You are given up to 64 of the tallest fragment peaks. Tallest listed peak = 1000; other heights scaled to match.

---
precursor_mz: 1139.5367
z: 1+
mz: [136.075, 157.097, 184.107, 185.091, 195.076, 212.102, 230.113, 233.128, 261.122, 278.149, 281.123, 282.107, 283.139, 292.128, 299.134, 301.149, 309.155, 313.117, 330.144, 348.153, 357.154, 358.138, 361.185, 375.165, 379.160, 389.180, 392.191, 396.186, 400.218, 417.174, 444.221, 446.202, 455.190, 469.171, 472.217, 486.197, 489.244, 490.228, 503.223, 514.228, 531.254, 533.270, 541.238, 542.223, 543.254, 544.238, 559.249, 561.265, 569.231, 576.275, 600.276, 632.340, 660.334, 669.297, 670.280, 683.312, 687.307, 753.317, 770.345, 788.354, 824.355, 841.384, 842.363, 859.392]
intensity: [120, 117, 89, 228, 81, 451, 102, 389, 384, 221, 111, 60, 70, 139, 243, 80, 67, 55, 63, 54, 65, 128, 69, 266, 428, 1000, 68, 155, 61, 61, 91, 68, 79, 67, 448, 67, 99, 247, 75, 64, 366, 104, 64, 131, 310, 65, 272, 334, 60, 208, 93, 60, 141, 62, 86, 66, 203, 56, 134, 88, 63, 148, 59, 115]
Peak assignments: b2 185.09, b3 299.13, b4 396.19, b5 559.25, b6 687.31, b7 788.35, b8 859.39, b5-H2O 541.24, b5-NH3 542.22, b6-H2O 669.30, b6-NH3 670.28, b7-H2O 770.35, b8-H2O 841.38, b8-NH3 842.36, a2 157.10, a5 531.25, int QTA-H2O 283.14, int QTA 301.15, int PNP 309.16, int NPY 375.17, int PYQ 389.18, int QTAV 400.22, int PNPY 472.22, int PYQT 490.23, int NPYQ 503.22, int PYQTA 561.27, int PNPYQ 600.28, int PYQTAV 660.33, imm Y 136.08
Top hit: SPNPYQTAVY
Confidence in the match: 0.99
Calculated monoisotopic mass: 1138.5295 Da; Error: -0.1 ppm; Explained intensity: 55%; Protein match: Myelin-associated neurite-outgrowth inhibitor (FAM168B, A1KXE4); Precursor neutral mass: 1138.529 Da

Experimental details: PMA-differentiated THP-1 cells infected with BCG-GFP; lysis, immunoprecipitation with W6/32 (HLA class I), acid elution, RP-HPLC cleanup into two pooled fractions (odd/even); nanoLC-MS/MS on Orbitrap Fusion Lumos, HCD, searched with no enzyme specificity. Conditions of this sample: organism: Homo sapiens infected with Mycobacterium bovis BCG; strain: THP-1; material: macrophage-like cells (PMA-differentiated); treatment: infection with BCG-GFP; extract: HLA class I-bound peptides (W6/32 immunoprecipitation); fraction: pooled odd HPLC fractions. No protease digestion was performed before the peptides were measured. The spectra were recorded on Orbitrap Fusion Lumos.